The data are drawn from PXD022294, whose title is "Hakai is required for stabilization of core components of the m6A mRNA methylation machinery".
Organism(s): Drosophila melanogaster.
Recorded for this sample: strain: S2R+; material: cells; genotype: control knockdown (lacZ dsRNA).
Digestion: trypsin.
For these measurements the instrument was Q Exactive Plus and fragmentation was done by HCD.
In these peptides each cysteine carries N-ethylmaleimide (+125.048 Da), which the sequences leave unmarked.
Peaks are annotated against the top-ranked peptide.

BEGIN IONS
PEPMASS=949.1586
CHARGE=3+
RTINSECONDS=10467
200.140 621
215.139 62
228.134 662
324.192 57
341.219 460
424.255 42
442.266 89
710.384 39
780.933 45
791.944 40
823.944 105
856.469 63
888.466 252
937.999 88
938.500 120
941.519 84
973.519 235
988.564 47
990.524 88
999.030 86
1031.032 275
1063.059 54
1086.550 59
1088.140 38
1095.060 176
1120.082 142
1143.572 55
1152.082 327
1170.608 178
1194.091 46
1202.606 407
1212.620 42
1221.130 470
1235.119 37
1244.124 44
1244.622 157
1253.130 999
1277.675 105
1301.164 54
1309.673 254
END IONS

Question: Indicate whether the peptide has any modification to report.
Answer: Yes. Modification list: oxidation on M15.

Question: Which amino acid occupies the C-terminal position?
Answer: It is arginine (R).

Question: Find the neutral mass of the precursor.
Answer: 2844.454 Da, the result of (m/z minus 1.00728) times 3.

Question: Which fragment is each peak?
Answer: {"y9": 988.564, "y12 2+": 710.384, "y14 2+": 823.944, "y15 2+": 888.466, "y16 2+": 937.999, "y17 2+": 973.519, "y18 2+": 1031.032, "y19 2+": 1095.060, "y20 2+": 1152.082, "y21 2+": 1202.606, "y22 2+": 1253.130, "y23 2+": 1309.673, "b2": 228.134, "b3": 341.219, "b4": 442.266, "y14-CH4SO 2+": 791.944, "y15-CH4SO 2+": 856.469, "y17-CH4SO 2+": 941.519, "y18-CH4SO 2+": 999.030, "y19-CH4SO 2+": 1063.059, "y19-NH3 2+": 1086.550, "y20-CH4SO 2+": 1120.082, "y20-NH3 2+": 1143.572, "y21-CH4SO 2+": 1170.608, "y21-NH3 2+": 1194.091, "y22-CH4SO 2+": 1221.130, "y22-H2O 2+": 1244.124, "y22-NH3 2+": 1244.622, "y23-CH4SO 2+": 1277.675, "y23-NH3 2+": 1301.164, "b3-NH3": 324.192, "b4-H2O": 424.255, "a2": 200.140, "internal-IT": 215.139, "y16 2+ isotope": 938.500}

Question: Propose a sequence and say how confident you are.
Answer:
* NLITTNQDAVENLQM(ox)RPAANSLLFR	0.99

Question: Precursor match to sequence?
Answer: By calculation the m/z is 949.1590, which means an error of -0.4 ppm.

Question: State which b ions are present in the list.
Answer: b2, b3 and b4.

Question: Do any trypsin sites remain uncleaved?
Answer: There are none.